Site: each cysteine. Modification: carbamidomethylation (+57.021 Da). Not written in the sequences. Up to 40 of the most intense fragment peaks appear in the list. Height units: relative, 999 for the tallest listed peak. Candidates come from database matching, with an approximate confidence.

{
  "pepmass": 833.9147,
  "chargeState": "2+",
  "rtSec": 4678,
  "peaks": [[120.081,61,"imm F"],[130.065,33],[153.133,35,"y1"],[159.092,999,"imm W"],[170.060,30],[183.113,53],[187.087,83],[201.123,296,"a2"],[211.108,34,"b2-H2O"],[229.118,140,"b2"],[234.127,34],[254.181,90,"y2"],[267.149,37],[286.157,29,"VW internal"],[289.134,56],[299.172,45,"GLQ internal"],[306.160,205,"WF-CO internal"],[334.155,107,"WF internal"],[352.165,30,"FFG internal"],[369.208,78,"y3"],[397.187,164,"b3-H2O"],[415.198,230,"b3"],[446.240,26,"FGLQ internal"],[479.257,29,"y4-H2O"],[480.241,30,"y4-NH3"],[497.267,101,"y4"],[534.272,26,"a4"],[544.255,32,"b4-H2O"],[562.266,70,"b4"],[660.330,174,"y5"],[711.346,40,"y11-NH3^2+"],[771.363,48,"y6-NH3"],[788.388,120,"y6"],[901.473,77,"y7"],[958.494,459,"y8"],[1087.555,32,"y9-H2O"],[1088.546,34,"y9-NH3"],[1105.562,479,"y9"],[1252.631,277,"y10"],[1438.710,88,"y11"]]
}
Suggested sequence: EVWFFGLQYQDTK(+6) (prob. 0.99)
PTMs: a heavy SILAC label on K13; Source protein: Moesin (MSN, P26038); Protein positions: 41-53; Taxon: Homo sapiens; Observed mass: 1665.815 Da; Order taken from the database: E1-V2

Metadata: Sampled organism(s): Homo sapiens. Experimental condition: material: kidney cells; treatment: proteasome inhibitor MG132; dose: 1 mM; time: 16 hours; medium: SILAC DMEM with 10% dialyzed fetal bovine serum; extract: K-ε-GG ubiquitin remnant peptide enrichment; method: SILAC (heavy Arg10/Lys6 vs light), Orbitrap Elite; silac mix: ASB11 overexpression (heavy) vs empty vector (light). Proteolytic enzyme: trypsin. The data were collected using HCD fragmentation.